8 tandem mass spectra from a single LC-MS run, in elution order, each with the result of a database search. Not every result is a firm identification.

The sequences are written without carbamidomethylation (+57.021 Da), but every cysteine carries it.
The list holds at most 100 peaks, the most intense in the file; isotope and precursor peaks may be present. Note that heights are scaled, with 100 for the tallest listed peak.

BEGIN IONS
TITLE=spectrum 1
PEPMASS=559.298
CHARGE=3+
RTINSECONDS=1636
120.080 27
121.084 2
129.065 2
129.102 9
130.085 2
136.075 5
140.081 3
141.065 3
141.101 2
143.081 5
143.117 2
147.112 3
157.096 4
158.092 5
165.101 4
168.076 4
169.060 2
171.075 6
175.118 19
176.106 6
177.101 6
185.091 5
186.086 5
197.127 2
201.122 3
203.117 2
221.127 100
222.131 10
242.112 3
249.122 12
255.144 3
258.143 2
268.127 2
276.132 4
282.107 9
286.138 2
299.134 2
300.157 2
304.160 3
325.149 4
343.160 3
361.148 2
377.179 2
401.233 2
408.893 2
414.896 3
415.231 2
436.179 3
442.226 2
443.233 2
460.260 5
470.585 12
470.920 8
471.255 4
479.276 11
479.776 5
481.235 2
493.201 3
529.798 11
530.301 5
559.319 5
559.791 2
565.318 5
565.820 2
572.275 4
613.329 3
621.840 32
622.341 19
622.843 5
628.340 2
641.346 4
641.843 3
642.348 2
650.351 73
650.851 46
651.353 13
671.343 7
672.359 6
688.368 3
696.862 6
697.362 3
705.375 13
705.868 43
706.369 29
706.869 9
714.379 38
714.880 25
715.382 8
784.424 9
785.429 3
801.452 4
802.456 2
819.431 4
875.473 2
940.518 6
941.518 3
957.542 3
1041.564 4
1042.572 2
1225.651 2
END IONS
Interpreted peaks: [(120.080, "F immonium"), (121.084, "F immonium M+1"), (158.092, "y1-NH3"), (175.118, "y1"), (258.143, "a3"), (268.127, "b3-H2O"), (286.138, "b3"), (304.160, "y2"), (401.233, "y6++"), (443.233, "y3-NH3"), (460.260, "y3"), (671.343, "y5-NH3"), (688.368, "y5"), (784.424, "y6-NH3"), (785.429, "y6-NH3 M+1"), (801.452, "y6"), (802.456, "y6 M+1")]
Match: DGLAFEKNLIDRER - favoured, 75%

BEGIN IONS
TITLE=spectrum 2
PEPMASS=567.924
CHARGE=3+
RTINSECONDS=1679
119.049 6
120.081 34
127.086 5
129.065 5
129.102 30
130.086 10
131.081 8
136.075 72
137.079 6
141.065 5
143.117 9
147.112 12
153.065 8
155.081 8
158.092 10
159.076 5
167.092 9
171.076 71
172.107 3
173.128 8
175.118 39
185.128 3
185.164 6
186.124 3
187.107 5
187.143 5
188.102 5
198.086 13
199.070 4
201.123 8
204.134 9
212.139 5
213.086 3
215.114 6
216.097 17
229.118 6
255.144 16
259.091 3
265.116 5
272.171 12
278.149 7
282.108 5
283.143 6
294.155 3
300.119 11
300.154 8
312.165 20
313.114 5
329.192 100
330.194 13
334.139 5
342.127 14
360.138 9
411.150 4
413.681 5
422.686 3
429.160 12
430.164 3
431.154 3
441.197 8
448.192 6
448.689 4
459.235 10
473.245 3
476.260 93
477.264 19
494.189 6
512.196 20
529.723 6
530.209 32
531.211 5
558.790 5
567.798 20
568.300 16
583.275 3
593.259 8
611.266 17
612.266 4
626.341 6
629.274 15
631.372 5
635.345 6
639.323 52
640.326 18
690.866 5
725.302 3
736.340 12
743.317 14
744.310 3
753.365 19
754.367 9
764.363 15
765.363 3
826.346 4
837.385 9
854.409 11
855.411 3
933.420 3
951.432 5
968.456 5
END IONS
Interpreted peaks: no assignments
Match: unidentified

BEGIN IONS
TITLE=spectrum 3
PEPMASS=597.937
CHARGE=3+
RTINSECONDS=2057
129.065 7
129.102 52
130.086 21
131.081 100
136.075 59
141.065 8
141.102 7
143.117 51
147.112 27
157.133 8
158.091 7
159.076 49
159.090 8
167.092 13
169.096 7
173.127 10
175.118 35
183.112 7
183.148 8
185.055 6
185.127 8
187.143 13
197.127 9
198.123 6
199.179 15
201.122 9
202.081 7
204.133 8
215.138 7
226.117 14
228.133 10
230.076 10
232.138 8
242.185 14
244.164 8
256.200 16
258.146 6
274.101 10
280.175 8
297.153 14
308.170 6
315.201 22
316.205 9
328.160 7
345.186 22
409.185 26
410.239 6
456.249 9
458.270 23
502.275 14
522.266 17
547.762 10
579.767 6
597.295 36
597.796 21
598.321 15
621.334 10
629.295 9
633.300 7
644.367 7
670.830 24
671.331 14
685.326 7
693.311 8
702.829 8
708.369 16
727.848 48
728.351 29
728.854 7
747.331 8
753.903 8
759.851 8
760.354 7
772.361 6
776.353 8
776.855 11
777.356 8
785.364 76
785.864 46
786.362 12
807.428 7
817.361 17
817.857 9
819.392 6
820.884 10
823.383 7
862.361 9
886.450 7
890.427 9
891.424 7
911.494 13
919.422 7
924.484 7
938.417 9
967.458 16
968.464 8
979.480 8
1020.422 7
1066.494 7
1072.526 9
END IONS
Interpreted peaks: no assignments
Match: no confident match

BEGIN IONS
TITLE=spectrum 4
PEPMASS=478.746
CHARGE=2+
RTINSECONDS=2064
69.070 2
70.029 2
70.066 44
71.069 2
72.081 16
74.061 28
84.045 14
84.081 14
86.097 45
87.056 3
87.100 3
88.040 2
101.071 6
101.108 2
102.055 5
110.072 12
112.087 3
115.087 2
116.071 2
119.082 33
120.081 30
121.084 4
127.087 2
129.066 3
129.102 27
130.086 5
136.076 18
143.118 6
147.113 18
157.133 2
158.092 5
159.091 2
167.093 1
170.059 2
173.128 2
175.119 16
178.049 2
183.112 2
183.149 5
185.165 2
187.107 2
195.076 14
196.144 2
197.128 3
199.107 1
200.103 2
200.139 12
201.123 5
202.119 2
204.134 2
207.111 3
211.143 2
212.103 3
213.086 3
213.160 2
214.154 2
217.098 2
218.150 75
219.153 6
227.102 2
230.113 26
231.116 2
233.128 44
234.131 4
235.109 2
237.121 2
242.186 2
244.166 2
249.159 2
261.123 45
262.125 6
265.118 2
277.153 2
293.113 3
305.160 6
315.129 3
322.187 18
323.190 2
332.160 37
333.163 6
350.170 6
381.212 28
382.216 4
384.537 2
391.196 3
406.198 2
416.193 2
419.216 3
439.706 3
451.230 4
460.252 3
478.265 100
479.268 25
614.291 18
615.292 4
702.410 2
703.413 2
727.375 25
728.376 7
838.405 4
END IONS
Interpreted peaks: no assignments
Match: unidentified

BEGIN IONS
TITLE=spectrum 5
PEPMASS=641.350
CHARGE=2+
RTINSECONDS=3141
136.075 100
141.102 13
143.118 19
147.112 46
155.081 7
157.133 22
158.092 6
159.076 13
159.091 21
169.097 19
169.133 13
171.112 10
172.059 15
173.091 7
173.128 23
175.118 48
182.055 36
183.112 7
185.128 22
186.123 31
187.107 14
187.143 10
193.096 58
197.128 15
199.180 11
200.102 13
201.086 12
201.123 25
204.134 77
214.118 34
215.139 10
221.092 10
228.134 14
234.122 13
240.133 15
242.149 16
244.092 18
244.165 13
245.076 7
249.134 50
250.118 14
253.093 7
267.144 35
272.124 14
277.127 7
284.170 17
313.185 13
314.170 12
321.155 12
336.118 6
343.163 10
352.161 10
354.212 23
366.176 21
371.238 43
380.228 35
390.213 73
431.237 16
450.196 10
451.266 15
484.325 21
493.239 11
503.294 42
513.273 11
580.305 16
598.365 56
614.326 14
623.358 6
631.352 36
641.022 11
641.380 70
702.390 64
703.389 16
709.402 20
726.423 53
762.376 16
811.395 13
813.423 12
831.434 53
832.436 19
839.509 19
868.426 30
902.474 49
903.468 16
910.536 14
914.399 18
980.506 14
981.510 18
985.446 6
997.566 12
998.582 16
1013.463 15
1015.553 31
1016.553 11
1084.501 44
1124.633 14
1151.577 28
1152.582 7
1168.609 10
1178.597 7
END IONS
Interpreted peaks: no assignments
Match: unassigned
Some peaks fit a peptide that may have been co-isolated: GYDQVVHDVAIQNLPVR (3+, m/z 641.67): y1 175.118, b2 221.092, b3 336.118, y3 371.238, y4 484.325, y5 598.365, y6 726.423, y7 839.509, b8 914.399, b9 1013.463, b10 1084.501

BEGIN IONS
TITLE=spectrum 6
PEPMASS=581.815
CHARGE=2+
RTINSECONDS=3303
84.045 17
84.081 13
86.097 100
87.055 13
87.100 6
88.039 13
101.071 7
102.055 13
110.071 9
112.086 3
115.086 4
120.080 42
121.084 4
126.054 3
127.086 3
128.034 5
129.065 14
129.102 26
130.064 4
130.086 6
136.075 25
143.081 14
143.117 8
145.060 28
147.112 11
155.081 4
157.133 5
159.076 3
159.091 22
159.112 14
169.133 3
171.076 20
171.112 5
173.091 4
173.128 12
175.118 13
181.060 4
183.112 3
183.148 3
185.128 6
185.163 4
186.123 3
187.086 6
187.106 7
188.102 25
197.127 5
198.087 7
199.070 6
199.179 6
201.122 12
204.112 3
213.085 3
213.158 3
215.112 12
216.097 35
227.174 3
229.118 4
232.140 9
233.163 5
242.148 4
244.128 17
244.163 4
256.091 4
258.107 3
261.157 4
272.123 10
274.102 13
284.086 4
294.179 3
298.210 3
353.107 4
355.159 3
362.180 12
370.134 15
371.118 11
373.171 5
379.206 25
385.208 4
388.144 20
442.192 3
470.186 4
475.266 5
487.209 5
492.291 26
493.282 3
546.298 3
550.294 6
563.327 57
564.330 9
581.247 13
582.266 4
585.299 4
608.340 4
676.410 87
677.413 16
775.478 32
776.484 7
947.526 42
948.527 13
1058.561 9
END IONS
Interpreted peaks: no assignments
Match: unknown

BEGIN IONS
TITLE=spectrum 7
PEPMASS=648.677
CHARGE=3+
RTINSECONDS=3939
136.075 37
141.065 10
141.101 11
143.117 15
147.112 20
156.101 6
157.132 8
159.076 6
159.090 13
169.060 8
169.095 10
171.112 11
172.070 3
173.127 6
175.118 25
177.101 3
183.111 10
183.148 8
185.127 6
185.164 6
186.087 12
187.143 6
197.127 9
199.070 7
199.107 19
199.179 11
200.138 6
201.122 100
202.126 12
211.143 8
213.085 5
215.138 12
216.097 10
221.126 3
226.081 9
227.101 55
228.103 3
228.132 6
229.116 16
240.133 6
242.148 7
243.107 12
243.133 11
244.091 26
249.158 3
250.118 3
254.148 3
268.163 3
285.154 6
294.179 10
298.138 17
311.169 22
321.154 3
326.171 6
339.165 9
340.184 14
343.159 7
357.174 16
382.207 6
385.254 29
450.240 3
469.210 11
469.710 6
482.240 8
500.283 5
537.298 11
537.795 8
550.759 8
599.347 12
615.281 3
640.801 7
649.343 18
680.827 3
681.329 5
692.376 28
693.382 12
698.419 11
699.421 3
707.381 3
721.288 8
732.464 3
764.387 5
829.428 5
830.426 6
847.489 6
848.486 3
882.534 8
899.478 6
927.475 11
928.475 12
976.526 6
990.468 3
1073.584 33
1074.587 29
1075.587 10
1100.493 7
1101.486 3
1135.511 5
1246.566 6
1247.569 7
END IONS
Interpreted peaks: no assignments
Match: not identified

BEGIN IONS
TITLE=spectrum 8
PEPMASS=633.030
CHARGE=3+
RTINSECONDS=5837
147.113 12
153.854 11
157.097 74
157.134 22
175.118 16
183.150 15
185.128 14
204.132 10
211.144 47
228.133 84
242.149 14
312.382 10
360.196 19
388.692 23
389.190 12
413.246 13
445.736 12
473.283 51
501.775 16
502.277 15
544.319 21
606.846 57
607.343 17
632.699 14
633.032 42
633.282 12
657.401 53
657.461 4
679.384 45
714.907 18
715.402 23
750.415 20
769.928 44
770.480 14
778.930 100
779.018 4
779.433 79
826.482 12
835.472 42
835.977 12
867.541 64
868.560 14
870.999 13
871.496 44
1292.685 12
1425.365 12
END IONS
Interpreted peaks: no assignments
Match: no confident match

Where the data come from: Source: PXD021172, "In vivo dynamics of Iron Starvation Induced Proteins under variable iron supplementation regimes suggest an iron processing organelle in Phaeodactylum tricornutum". Taxon: Phaeodactylum tricornutum. Conditions of this sample: material: cells. The digesting enzyme was trypsin. Data acquired on Q Exactive Plus.